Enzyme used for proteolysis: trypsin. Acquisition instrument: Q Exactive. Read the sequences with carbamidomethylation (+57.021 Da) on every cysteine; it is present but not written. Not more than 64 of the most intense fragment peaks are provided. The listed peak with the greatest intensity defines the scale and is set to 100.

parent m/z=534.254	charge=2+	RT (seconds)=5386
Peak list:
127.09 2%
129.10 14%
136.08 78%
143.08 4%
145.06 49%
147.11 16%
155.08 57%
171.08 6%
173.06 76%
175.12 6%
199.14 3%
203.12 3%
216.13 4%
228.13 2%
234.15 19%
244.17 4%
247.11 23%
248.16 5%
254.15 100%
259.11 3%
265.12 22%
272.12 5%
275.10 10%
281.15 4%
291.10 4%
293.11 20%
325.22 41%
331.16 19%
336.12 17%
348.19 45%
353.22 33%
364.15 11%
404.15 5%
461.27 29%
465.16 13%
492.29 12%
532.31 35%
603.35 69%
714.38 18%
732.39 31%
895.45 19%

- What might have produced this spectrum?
  (carb)-EYEAALNSK (90%)

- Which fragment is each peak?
  147.11 = y1, 234.15 = y2, 348.19 = y3, 461.27 = y4, 532.31 = y5, 603.35 = y6, 732.39 = y7, 895.45 = y8, 173.06 = b1, 336.12 = b2, 465.16 = b3, 129.10 = y1-18, 216.13 = y2-18, 331.16 = y3-17, 714.38 = y7-18, 145.06 = a1, 143.08 = internal AA, 228.13 = internal LN, 265.12 = internal YE-28, 272.12 = internal EAA, 275.10 = internal YE-18, 293.11 = internal YE, 364.15 = internal YEA, 136.08 = Imm-Y